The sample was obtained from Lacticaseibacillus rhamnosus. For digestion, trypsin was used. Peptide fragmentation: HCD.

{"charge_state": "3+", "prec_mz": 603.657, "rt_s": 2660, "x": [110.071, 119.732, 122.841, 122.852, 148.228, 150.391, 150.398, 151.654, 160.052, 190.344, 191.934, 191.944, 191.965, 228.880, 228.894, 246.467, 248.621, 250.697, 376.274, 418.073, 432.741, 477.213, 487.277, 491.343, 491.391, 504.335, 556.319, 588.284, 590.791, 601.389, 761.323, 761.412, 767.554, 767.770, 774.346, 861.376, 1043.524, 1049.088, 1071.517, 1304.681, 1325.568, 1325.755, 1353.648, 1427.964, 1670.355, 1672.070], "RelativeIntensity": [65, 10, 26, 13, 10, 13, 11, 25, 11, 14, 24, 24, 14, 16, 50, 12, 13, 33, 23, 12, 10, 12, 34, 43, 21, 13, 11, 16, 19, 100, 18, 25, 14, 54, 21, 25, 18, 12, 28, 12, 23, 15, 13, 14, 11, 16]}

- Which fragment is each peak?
  Imm-H 110.071
y1 376.274
y2 504.335
b3 588.284
y3 601.389
b5 774.346
b6 861.376
a8 1043.524
b8 1071.517

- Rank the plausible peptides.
  (tmt)-NEDGESPLHPQK(tmt) 0.99